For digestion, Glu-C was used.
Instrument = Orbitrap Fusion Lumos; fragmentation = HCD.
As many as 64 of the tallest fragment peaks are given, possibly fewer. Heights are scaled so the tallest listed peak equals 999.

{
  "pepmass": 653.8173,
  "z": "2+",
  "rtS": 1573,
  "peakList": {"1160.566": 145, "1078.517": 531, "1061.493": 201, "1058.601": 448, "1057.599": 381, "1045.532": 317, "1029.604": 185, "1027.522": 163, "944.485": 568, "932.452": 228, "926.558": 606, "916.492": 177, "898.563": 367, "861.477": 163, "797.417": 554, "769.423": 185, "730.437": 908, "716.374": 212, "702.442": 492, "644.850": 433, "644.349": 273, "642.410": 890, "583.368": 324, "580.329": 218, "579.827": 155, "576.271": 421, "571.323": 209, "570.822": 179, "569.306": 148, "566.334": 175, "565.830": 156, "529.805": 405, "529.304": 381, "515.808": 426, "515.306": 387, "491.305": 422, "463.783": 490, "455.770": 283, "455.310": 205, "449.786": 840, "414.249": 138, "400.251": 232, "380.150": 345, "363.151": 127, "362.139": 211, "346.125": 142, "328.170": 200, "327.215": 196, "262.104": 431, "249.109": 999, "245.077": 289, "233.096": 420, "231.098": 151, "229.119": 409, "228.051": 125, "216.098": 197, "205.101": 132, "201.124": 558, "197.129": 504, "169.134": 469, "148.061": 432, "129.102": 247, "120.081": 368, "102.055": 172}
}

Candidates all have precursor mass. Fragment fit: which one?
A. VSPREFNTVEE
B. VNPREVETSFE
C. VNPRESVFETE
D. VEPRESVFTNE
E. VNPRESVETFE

Answer: D (VEPRESVFTNE). The b and y ion matches total 3 for A, 1 for B, 2 for C, 8 for D and 1 for E.

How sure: very strong
Assigned peaks: 102.055 immonium E | 120.081 immonium F | 148.061 y1 | 201.124 a2 | 229.119 b2 | 245.077 y2-NH3 | 262.104 y2 | 346.125 y3-NH3 | 363.151 y3 | 569.306 int PRESV | 716.374 int PRESVF | 769.423 a7 | 797.417 b7 | 916.492 a8 | 944.485 b8 | 1027.522 b9-H2O | 1045.532 b9 | 1061.493 y9-NH3 | 1078.517 y9